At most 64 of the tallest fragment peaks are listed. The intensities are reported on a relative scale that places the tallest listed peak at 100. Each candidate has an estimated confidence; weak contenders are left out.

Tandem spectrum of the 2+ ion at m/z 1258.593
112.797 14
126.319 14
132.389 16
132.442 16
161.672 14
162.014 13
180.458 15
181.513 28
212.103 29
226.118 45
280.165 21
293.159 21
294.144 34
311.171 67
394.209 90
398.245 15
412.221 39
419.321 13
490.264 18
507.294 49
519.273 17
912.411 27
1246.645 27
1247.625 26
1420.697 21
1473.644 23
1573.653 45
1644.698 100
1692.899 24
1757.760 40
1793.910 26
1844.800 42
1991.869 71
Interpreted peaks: y14 (1644.70), b4-H2O (394.21), y17 (1991.87), b3 (311.17), b5-H2O (507.29), y13 (1573.65), y16 (1844.80), y15 (1757.76), b4 (412.22), b3-NH3 (294.14), b2 (212.10), y8 (912.41), b3-H2O (293.16)
Possible identities:
  NPVTIFSLATNEMWRSGDSEVY, probable, 90%
Mods: none
Molecular formula: C111H166N28O37S
Bonds covered: 9 of 21
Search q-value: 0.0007
Species: Homo sapiens
Neutral mass: 2515.171 Da
Residues whose order the peaks leave open: N1-P2, T10-W14, R15-Y22

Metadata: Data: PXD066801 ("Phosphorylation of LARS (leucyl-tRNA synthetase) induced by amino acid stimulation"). The sample derives from Homo sapiens. The sample: strain: HEK293T; material: cells; genotype: overexpression of FLAG-tagged LARS; extract: anti-FLAG affinity purification, in-gel digest of LARS band. Digestion of the proteins employed trypsin. The instrument used was Orbitrap Eclipse.